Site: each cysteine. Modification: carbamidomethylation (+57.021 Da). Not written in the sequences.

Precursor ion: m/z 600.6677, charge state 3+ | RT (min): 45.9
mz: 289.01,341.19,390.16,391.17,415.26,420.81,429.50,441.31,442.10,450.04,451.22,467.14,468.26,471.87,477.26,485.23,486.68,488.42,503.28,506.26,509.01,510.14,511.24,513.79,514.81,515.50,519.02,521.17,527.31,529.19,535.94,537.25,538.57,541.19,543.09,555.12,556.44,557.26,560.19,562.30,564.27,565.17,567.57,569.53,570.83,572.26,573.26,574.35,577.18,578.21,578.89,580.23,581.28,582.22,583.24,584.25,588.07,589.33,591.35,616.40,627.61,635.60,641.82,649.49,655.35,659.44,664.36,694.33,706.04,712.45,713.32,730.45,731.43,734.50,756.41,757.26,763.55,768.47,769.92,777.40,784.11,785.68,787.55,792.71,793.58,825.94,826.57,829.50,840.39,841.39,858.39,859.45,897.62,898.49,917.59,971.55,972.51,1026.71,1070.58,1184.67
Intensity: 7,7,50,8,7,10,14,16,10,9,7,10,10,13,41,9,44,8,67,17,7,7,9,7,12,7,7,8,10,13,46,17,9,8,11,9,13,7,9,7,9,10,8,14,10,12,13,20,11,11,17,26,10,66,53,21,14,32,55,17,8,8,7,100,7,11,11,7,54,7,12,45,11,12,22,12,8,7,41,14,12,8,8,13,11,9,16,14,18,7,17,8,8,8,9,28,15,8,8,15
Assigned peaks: -
Candidates: no confident match
Observed mass: 1798.981 Da

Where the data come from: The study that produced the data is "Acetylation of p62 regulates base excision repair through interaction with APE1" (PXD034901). The sample was prepared from Homo sapiens. The sample: material: cells; genotype: Flag-p62 K264Q (acetylation-mimic) expression; treatment: pull-down bait Flag-p62-K264Q; extract: Flag-M2 affinity purification. Cleaved with trypsin. Instrument = LTQ Orbitrap Elite; fragmentation = CID. Expect fragment mass errors of up to 0.5 m/z.